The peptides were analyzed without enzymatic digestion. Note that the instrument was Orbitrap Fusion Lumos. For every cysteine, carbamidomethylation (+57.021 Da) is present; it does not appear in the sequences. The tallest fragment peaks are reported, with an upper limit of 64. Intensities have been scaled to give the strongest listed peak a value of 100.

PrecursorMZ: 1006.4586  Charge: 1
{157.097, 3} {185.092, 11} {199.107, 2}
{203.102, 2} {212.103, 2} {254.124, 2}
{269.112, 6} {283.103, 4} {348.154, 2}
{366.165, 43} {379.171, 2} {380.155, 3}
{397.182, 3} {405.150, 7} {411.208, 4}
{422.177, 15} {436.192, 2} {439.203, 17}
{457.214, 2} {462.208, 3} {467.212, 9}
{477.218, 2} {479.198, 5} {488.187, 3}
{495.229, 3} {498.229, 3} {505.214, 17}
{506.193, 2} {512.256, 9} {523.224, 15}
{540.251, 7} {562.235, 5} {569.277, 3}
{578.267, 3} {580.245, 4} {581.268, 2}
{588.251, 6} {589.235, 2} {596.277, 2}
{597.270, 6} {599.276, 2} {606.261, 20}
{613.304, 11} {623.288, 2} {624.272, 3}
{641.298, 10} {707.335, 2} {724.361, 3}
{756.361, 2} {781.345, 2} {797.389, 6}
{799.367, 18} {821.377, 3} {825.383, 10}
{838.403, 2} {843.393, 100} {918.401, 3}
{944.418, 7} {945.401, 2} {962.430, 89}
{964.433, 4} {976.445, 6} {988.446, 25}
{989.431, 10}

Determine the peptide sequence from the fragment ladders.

The precursor ion (m/z 1006.4586, charge 1+) has a neutral mass of 1005.451 Da.

y ladder (C-terminus first), start = water + proton (19.018):
y2 269.112: +250.094 = a gap, perhaps S + Y
y3 366.165: +97.053 = P
y4 467.212: +101.047 = T
y6 724.361: +257.149 = a gap, perhaps E + K, or R + T
y7 838.403: +114.042 = N
From: last y ion; to: whole peptide (MH+); difference: 168.06 = an unread stretch

b series (read from the N-terminus; start 1.007, a proton):
b? 283.103: +282.096 = an unread stretch
b? 439.203: +156.100 = R
b? 540.251: +101.048 = T
b? 641.298: +101.047 = T
b? 825.383: +184.085 = a gap, perhaps P + S
The whole peptide (MH+ - H2O) lies 163.07 above the last b ion, matching Y

Given the precursor mass, the b ion at 825.383 and the y ion at 269.112 break bonds that are 87.03 apart: S

Reading, N- to C-terminus: {168.06}NRTTPSY (unresolved stretches are given as masses).

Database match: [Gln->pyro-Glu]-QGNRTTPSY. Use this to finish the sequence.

168.06: [Gln->pyro-Glu]-QG, 168.053 by calculation
Whole peptide: calculated 1005.452 Da, measured 1005.451.

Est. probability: 0.99
Assigned peaks: 366.165: y3 | 988.446: precursor-18 | 439.203: b4 | 523.224: b5-17 | 422.177: b4-17 | 613.304: a6 | 825.383: b8 | 989.431: precursor-17 | 641.298: b6 | 512.256: a5 | 467.212: y4 | 540.251: b5 | 269.112: y2 | 797.389: a8 | 411.208: a4 | 283.103: b3 | 624.272: b6-17 | 821.377: y7-17 | 724.361: y6 | 623.288: b6-18 | 838.403: y7 | 707.335: y6-17 | 348.154: y3-18